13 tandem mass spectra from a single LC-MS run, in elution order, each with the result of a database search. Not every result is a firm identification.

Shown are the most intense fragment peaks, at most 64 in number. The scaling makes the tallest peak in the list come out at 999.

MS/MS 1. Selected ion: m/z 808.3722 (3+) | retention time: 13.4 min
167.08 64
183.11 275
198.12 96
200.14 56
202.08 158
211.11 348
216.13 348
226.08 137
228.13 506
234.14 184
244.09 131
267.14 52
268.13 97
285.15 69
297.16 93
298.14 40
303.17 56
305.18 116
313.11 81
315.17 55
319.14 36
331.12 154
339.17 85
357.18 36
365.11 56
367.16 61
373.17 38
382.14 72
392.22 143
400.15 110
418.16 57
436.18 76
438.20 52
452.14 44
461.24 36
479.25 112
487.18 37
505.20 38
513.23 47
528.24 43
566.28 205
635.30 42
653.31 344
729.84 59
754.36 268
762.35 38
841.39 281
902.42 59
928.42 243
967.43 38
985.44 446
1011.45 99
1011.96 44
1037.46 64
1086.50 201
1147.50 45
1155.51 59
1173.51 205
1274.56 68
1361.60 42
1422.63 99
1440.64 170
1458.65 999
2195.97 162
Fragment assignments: y2 (234.14), y3 (305.18), y4 (392.22), y5 (479.25), y6 (566.28), y7 (653.31), y8 (754.36), y9 (841.39), y10 (928.42), y11 (985.44), y12 (1086.50), y13 (1173.51), y14 (1274.56), y15 (1361.60), y16 (1458.65), y16 2+ (729.84), y22 2+ (1011.45), y24 (2195.97), y25 2+ (1155.51), b2 (228.13), b3 (315.17), y2-H2O (216.13), y5-H2O (461.24), y7-H2O (635.30), y11-H2O (967.43), y16-H2O (1440.64), b2-NH3 (211.11), b3-H2O (297.16), b3-NH3 (298.14), a2 (200.14), internal NS (202.08), internal SSK-H2O (285.15), internal SSK (303.17), internal PSTS (373.17)
Peptide matches:
1) LNSSSSSSSKPSTSTGSSTSSSSASK (confident)
Modifications: none
Matched intensity: 73%
Residues whose order the peaks leave open: S5-K10, S25-K26

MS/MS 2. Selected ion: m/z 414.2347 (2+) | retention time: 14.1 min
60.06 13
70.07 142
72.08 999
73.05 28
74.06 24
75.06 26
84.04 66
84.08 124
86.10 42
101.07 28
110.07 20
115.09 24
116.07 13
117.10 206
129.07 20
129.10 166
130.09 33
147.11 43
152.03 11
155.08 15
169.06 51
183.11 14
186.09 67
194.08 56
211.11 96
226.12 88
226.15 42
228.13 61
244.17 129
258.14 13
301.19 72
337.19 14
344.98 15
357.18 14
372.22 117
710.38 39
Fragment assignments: y1 (147.11), y3 (372.22), b2 (228.13), b3 (357.18), y1-H2O (129.10), y1-NH3 (130.09), y2-NH3 (258.14), y6-H2O (710.38), b2-NH3 (211.11), internal PQ (226.12), immonium P (70.07), immonium V (72.08), immonium E-H2O (84.04), immonium K-NH3 (84.08), immonium Q (101.07)
Peptide matches:
1) VQEVPQK (probable)
Modifications: none
Matched intensity: 69%
Residues whose order the peaks leave open: V1-Q2, P5-Q6

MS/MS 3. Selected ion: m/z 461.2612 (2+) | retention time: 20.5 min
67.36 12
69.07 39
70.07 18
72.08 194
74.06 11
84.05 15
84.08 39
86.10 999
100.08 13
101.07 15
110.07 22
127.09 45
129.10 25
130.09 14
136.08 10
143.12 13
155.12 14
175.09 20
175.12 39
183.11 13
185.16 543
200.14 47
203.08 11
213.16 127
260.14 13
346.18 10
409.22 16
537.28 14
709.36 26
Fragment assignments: y1 (175.12), y3 (409.22), y4 (537.28), y6 (709.36), b2 (213.16), y6-H2O 2+ (346.18), a2 (185.16), immonium V (72.08), immonium T (74.06), immonium Q-NH3 (84.05), immonium L/I (86.10), immonium Q (101.07), immonium Y (136.08)
Peptide matches:
1) IVATQYAR (confident)
Modifications: none
Matched intensity: 85%
Residues whose order the peaks leave open: I1-V2, A3-T4, Y6-A7

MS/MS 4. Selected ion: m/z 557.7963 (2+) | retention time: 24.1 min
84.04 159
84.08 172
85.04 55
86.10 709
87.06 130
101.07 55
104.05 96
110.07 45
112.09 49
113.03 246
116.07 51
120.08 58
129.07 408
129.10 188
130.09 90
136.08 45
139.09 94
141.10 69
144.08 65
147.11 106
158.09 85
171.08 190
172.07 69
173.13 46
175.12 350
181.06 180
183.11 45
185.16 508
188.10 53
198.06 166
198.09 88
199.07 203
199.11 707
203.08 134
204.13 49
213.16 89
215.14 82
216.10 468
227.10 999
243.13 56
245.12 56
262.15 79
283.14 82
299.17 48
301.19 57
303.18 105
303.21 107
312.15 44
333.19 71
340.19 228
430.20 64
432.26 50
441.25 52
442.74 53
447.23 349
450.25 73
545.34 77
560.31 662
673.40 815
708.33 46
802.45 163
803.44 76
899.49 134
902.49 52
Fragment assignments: y1 (175.12), y2 (262.15), y3 (333.19), y4 (447.23), y5 (560.31), y6 (673.40), y7 (802.45), y8 (899.49), y8 2+ (450.25), b2 (216.10), y1-NH3 (158.09), y2-NH3 (245.12), y4-NH3 (430.20), y8-H2O 2+ (441.25), b2-H2O (198.09), b2-NH3 (199.07), a2 (188.10), internal PE-CO (199.11), internal EI-CO (215.14), internal PE (227.10), internal EI (243.13), internal INA (299.17), internal PEI (340.19), immonium E-H2O (84.04), immonium L/I (86.10), immonium N (87.06), immonium R-NH3 (112.09)
Peptide matches:
1) TNPEIINASR (confident)
Modifications: none
Matched intensity: 63%
Residues whose order the peaks leave open: T1-N2

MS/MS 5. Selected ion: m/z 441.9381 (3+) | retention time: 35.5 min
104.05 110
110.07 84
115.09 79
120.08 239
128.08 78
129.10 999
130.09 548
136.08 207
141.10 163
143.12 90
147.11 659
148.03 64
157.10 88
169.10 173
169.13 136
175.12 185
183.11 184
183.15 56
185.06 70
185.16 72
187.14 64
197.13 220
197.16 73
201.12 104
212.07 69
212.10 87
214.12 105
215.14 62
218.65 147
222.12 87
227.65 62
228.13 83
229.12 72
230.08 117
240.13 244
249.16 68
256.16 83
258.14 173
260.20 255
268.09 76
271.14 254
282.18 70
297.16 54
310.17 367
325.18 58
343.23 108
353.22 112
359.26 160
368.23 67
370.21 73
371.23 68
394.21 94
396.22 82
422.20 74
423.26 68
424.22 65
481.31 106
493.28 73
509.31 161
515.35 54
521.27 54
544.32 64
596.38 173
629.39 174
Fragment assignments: y1 (147.11), y2 (260.20), y3 (359.26), y5 (515.35), y6 (629.39), b2 (258.14), y1-H2O (129.10), y1-NH3 (130.09), b2-H2O (240.13), b3-H2O (297.16), b4-H2O (396.22), b5-H2O (509.31), internal GVV (256.16), internal NGV (271.14), internal LPA (282.18), internal NGVV (370.21)
Peptide matches:
1) EKGVLPANGVVLK (confident)
Modifications: none
Matched intensity: 44%
Residues whose order the peaks leave open: E1-K2, G3-A7, G9-V10

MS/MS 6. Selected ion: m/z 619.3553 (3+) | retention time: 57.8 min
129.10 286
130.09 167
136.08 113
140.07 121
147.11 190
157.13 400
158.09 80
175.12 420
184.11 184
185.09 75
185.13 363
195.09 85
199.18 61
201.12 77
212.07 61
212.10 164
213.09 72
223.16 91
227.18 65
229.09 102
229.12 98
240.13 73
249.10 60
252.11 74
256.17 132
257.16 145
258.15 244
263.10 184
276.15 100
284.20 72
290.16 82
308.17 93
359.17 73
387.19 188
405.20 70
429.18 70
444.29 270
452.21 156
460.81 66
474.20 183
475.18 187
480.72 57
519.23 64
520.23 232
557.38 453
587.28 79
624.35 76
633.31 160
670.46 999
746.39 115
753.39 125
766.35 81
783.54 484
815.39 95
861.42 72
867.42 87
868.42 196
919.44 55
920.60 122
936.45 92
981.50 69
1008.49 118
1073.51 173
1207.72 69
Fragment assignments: y1 (175.12), y4 (444.29), y5 (557.38), y6 (670.46), y7 (783.54), y8 (920.60), y8 2+ (460.81), y11 (1207.72), b3 (308.17), b9 (936.45), b10 (1073.51), y1-NH3 (158.09), y2-NH3 (257.16), b3-H2O (290.16), b5-NH3 (519.23), internal LLG (284.20)
Peptide matches:
1) LGHNNIGTEHILLGIVR (confident)
Modifications: none
Matched intensity: 37%
Residues whose order the peaks leave open: L1-H3, N4-I6, G7-E9, G14-V16
Looks chimeric with: QTFDLIDEEK [z=2] - y1 (147.11), y2 (276.15), y3 (405.20), y4 (520.23), y5 (633.31), y6 (746.39), y7 (861.42), y8 (1008.49)

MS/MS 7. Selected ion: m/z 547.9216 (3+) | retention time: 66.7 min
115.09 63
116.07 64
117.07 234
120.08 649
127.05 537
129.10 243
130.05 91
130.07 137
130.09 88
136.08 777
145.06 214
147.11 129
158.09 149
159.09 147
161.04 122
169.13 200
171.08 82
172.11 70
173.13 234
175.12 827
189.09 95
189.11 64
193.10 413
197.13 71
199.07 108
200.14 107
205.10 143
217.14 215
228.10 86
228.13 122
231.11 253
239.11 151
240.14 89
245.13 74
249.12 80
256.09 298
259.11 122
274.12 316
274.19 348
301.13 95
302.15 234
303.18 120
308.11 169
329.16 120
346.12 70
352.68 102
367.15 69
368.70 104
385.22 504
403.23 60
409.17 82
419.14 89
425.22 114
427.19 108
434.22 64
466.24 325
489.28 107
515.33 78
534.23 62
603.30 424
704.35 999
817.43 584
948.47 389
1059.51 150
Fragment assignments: y1 (175.12), y2 (303.18), y3 (466.24), y4 (603.30), y4 2+ (302.15), y5 (704.35), y5 2+ (352.68), y6 (817.43), y7 (948.47), b2 (145.06), y1-NH3 (158.09), b2-H2O (127.05), b3-H2O (256.09), a2 (117.07), internal GC (161.04), internal FG (205.10), internal LM-CO (217.14), internal TH (239.11), internal LM (245.13), internal GCL (274.12), internal HY (301.13), internal FGC (308.11), immonium F (120.08), immonium Y (136.08)
Peptide matches:
1) GSEFGCLMITHYQR (confident)
Modifications: none
Matched intensity: 61%
Residues whose order the peaks leave open: G1-S2, E3-L7

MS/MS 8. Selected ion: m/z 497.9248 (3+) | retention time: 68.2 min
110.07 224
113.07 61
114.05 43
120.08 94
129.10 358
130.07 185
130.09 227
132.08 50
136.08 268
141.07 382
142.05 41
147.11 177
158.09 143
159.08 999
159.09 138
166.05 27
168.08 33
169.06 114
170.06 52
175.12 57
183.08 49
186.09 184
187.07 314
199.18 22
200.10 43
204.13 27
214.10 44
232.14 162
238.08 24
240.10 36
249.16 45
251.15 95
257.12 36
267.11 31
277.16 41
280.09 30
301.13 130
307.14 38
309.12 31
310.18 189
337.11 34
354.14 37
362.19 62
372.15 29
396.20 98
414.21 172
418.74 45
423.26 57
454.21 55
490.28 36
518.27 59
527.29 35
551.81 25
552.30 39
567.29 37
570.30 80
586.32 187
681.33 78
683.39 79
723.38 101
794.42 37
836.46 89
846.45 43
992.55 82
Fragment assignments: y1 (147.11), y2 (310.18), y3 (423.26), y4 (586.32), y5 (723.38), y5 2+ (362.19), y6 (836.46), y6 2+ (418.74), y8 (992.55), b2 (187.07), b4 (372.15), y1-H2O (129.10), y1-NH3 (130.09), y9-NH3 2+ (552.30), b2-H2O (169.06), b4-H2O (354.14), a2 (159.08), internal AN-CO (158.09), internal AN (186.09), internal AQ (200.10), internal YL-CO (249.16), internal LH (251.15), internal ANA (257.12), internal YL (277.16), internal HY (301.13), internal LHY (414.21), immonium H (110.07), immonium Y (136.08)
Peptide matches:
1) DANAQGVLHYLYK (confident)
Modifications: none
Matched intensity: 66%
Residues whose order the peaks leave open: D1-A2, N3-A4, G6-V7

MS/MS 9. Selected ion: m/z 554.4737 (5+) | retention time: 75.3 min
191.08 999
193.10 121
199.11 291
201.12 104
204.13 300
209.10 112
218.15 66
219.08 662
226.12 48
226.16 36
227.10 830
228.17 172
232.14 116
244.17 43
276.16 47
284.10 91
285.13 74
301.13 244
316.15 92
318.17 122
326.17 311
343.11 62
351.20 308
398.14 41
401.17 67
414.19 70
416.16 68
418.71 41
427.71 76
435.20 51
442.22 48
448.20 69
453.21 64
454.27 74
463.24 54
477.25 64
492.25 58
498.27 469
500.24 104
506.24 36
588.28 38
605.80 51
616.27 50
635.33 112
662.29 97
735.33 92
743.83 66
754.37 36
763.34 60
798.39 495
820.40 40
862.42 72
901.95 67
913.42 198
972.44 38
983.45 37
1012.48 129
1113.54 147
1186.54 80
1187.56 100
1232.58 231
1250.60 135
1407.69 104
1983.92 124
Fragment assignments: y2 (204.13), y3 (351.20), y4 (498.27), y5 (635.33), y5 2+ (318.17), y6 (798.39), y7 (913.42), y8 (1012.48), y9 (1113.54), y10 (1250.60), y17 (1983.92), b2 (219.08), y10-H2O (1232.58), a2 (191.08), internal PE-CO (199.11), internal TV (201.12), internal AH (209.10), internal KP (226.16), internal PE (227.10), internal VK (228.17), internal HF (285.13), internal YH (301.13), internal SEV (316.15), internal PEV (326.17), internal PSSE (401.17), internal DYH (416.16), internal YHF (448.20), internal HTVD (453.21), internal PEVK (454.27), internal PSSEV (500.24)
Peptide matches:
1) SMLPEVKPSSEVYAHTVDYHFFGK (probable)
Modifications: none
Matched intensity: 77%
Residues whose order the peaks leave open: S1-M2, L3-K7, P8-A14, G23-K24

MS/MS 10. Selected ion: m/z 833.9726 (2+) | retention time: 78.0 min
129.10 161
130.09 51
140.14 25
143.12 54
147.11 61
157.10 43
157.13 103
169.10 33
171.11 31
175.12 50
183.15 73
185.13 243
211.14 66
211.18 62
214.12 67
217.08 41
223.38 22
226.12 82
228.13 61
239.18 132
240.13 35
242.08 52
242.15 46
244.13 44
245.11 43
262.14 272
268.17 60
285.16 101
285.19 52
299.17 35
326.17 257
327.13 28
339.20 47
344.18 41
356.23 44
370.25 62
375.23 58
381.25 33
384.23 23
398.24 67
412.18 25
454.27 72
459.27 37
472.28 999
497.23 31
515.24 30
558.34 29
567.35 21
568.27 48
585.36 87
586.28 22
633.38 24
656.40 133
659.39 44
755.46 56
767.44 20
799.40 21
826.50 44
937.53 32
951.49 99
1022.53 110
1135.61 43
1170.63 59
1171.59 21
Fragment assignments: y1 (147.11), y2 (262.14), y3 (375.23), y4 (472.28), y5 (585.36), y6 (656.40), y7 (755.46), y8 (826.50), y11 (1170.63), b2 (185.13), b5 (398.24), y1-H2O (129.10), y1-NH3 (130.09), y2-H2O (244.13), y2-NH3 (245.11), y4-H2O (454.27), y5-H2O (567.35), y9-NH3 (937.53), a2 (157.13), a5 (370.25), internal AV-CO (143.12), internal VG (157.10), internal AV (171.11), internal LP-CO (183.15), internal LP (211.14), internal VGG (214.12), internal SE (217.08), internal AVG (228.13), internal AVA (242.15), internal AVGG (285.16), internal QAV (299.17), internal PLD (326.17), internal VALP (381.25)
Peptide matches:
1) LAVGGVSEQAVALPLDK (confident)
Modifications: none
Matched intensity: 72%
Residues whose order the peaks leave open: L1-A2, V3-G5, S7-Q9
Looks chimeric with: DSGVTAIAYETVAVNR [z=2] - y1 (175.12), y4 (459.27), y5 (558.34), y6 (659.39), y8 (951.49), y9 (1022.53), y10 (1135.61)

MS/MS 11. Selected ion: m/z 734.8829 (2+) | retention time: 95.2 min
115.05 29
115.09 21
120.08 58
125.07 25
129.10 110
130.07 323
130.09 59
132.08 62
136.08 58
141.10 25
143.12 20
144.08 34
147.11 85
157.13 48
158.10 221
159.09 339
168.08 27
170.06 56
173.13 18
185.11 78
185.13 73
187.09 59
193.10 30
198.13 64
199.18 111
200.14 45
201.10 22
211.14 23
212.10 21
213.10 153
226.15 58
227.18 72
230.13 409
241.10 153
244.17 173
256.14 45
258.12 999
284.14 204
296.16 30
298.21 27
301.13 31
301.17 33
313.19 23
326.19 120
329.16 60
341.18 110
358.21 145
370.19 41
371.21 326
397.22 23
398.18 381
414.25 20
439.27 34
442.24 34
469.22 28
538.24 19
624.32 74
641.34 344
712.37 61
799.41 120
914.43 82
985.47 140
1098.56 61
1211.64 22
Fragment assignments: y1 (147.11), y2 (244.17), y3 (358.21), y5 (641.34), y6 (712.37), y7 (799.41), y8 (914.43), y9 (985.47), y10 (1098.56), y11 (1211.64), b2 (258.12), b3 (371.21), y1-H2O (129.10), y1-NH3 (130.09), y2-H2O (226.15), y3-NH3 (341.18), y5-NH3 (624.32), a2 (230.13), internal AL-CO (157.13), internal AL (185.13), internal LL-CO (199.18), internal NP (212.10), internal LL (227.18), internal PW-CO (256.14), internal PW (284.14), internal ALL (298.21), internal WN (301.13), internal PWN (398.18), internal APWN (469.22), immonium W (159.09)
Peptide matches:
1) WALLADSAPWNPK (confident)
Modifications: none
Matched intensity: 70%
Residues whose order the peaks leave open: W1-A2, P9-W10

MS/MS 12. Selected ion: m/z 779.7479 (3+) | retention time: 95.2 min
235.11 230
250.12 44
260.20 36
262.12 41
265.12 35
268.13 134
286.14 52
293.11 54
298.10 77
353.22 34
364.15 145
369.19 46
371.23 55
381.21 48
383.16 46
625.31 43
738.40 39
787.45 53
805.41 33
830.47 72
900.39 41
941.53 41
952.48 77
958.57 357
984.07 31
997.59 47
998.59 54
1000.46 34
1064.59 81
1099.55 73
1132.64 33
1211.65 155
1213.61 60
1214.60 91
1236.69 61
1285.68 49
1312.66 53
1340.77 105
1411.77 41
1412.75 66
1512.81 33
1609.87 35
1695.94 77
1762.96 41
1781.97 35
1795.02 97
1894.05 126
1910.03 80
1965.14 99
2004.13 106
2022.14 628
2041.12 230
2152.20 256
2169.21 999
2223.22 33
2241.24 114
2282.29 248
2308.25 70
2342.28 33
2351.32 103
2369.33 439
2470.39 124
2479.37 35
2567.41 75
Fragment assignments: y2 (260.20), y7 (787.45), y9 (997.59), b7 (900.39), y15-H2O (1695.94)
Peptide matches:
1) MNQHLFEVVNQPIAVDEIIK (possible)

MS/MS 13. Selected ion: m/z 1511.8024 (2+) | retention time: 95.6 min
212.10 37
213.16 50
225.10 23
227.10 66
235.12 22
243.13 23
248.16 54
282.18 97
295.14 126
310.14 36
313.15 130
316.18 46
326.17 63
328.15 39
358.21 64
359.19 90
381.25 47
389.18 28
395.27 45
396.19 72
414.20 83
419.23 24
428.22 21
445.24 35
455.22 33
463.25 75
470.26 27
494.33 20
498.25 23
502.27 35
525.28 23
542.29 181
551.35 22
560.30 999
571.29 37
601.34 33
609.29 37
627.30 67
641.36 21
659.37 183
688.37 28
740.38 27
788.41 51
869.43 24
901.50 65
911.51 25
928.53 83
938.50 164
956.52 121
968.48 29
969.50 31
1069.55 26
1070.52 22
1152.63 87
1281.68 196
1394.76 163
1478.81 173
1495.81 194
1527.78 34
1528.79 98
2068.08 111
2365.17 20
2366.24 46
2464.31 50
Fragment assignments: y2 (248.16), y4 (463.25), y5 (560.30), y6 (659.37), y7 (788.41), y8 (901.50), y14 (1527.78), b2 (213.16), b9 (956.52), b11 (1152.63), b12 (1281.68), b13 (1394.76), b14 (1495.81), y3-H2O (358.21), y3-NH3 (359.19), y4-H2O (445.24), y5-H2O (542.29), y6-H2O (641.36), b4-H2O (395.27), b5-H2O (494.33), b6-H2O (551.35), b9-H2O (938.50), a9 (928.53), internal SH (225.10), internal PE (227.10), internal HP (235.12), internal EI (243.13), internal PSQ-H2O (295.14), internal TPE-H2O (310.14), internal PSQ (313.15), internal PVE (326.17), internal TPE (328.15), internal PSQT (414.20), internal PETGI (498.25), internal PETGIE (627.30)
Peptide matches:
1) LVLSVGYSHPVEITPETGIEIEVPSQTK (probable)
Modifications: none
Matched intensity: 74%
Residues whose order the peaks leave open: L1-V2, L3-H9, P10-V11, P15-E20, S25-Q26, T27-K28

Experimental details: The sample was taken from Priestia megaterium NBRC 15308 = ATCC 14581. Sample conditions: strain: NBRC 15308 (ATCC 14581). The protease used was trypsin. Mass spectrometer: Q Exactive.